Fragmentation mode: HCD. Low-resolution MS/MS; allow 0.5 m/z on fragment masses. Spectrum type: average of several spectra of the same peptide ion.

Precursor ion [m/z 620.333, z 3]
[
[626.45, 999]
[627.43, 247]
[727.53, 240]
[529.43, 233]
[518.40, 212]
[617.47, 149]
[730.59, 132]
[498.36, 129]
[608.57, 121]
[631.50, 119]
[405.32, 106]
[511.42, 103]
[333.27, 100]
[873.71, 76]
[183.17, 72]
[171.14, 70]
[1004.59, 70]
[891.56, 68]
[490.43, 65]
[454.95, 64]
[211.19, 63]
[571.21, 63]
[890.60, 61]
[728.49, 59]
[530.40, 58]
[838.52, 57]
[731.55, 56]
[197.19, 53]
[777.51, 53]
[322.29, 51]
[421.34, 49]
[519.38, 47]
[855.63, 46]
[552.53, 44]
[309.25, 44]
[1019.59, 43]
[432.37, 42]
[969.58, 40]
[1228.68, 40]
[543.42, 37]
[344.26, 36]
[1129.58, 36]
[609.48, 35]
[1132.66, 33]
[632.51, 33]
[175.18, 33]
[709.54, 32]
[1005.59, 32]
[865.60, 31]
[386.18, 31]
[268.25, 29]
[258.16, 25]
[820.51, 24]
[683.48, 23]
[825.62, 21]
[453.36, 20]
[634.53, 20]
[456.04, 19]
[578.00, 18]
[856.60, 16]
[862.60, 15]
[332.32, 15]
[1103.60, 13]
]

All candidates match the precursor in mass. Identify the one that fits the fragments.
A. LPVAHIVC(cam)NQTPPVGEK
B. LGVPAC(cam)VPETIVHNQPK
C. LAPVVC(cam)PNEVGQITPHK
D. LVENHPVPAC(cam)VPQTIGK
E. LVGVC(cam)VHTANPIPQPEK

A

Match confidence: secure, 99%
Fragment matches:
183.17: a2
211.19: b2
258.16: y2-H2O
333.27: y3
432.37: y4
490.43: a5
511.42: y5-H2O
518.40: b5
519.38: b5 iso1
529.43: y5
530.40: y5 iso1
608.57: b11-H2O^2
617.47: b11^2
626.45: y6
627.43: y6 iso1
631.50: b6
632.51: b6 iso1
709.54: y7-H2O
727.53: y7
728.49: y7 iso1
730.59: b7
731.55: b7 iso1
838.52: y8-NH3
855.63: y8
856.60: y8 iso1
873.71: y16^2
890.60: b8
969.58: y9
1004.59: b9
1005.59: b9 iso1
1129.58: y10
1132.66: b10
1228.68: y11